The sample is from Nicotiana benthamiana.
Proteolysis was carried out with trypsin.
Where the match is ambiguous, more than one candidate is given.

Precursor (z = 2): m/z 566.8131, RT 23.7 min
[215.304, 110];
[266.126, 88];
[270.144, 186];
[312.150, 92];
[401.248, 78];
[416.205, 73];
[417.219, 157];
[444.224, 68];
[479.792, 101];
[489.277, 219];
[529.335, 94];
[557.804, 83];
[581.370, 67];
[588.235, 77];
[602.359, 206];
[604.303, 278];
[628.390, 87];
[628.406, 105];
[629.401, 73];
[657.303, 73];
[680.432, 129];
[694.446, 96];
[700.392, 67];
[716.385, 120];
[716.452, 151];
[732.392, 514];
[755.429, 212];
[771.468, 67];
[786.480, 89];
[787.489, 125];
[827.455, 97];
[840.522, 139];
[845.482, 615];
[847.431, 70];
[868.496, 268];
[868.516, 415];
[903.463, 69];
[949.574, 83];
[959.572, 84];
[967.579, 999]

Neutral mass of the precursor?
1131.612 Da, found by subtracting 1.00728 from the m/z and multiplying the difference by 2.

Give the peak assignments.
604.303 y5 | 732.392 y6 | 845.482 y7 | 479.792 y8++ | 529.335 b5 | 755.429 b7 | 868.516 b8 | 967.579 b9 | 270.144 b3-H2O | 949.574 b9-H2O | 840.522 a8

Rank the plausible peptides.
- SSILKPEIVM(+15.99) - confident, 99%

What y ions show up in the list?
y5, y6, y7 and y8.

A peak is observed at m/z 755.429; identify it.
The signal at m/z 755.429 corresponds to b7, namely the first 7 residues (SSILKPE), charge 1+.

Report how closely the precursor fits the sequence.
Calc. m/z 566.8178, error -8.2 ppm.